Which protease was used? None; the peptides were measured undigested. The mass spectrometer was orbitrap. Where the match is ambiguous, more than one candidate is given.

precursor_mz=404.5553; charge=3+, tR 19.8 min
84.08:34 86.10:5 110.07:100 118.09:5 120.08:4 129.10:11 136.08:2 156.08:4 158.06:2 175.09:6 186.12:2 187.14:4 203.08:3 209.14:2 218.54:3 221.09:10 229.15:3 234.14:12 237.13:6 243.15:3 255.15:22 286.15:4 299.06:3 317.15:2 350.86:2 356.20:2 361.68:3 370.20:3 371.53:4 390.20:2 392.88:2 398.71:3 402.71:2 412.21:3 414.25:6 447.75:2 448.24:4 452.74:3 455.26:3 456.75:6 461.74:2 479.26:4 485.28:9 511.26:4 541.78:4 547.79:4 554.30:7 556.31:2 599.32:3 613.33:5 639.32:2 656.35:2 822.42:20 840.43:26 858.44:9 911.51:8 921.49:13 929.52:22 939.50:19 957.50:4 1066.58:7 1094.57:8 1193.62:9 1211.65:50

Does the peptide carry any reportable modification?
No modification to report.

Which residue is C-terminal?
V, valine.

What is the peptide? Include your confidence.
1. REKANGTTVHV [99%]

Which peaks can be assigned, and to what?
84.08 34 imm(K-17)
86.10 5 n/a
110.07 100 imm(H)
118.09 5 y_1
120.08 4 n/a
129.10 11 n/a
136.08 2 n/a
156.08 4 n/a
158.06 2 n/a
175.09 6 n/a
186.12 2 n/a
187.14 4 n/a
203.08 3 n/a
209.14 2 n/a
218.54 3 n/a
221.09 10 n/a
229.15 3 n/a
234.14 12 b_4-18^2+
237.13 6 y_2-18
243.15 3 b_4^2+
255.15 22 y_2
286.15 4 b_2
299.06 3 n/a
317.15 2 n/a
350.86 2 n/a
356.20 2 n/a
361.68 3 n/a
370.20 3 b_7-18^2+
371.53 4 n/a
390.20 2 n/a
392.88 2 n/a
398.71 3 n/a
402.71 2 n/a
412.21 3 n/a
414.25 6 b_3
447.75 2 n/a
448.24 4 n/a
452.74 3 n/a
455.26 3 y_4
456.75 6 n/a
461.74 2 n/a
479.26 4 b_9^2+
485.28 9 b_4
511.26 4 n/a
541.78 4 n/a
547.79 4 b_10^2+
554.30 7 n/a
556.31 2 y_5
599.32 3 b_5
613.33 5 y_6
639.32 2 b_6-17
656.35 2 b_6
822.42 20 n/a
840.43 26 b_8-18
858.44 9 b_8
911.51 8 n/a
921.49 13 n/a
929.52 22 n/a
939.50 19 b_9-18
957.50 4 b_9
1066.58 7 a_10
1094.57 8 b_10
1193.62 9 n/a
1211.65 50 precursor

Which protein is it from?
Ribosomal protein uL24-like (RPL26L1, Q9UNX3), residues 87 to 97; the same sequence is also encoded elsewhere (other genes: 1).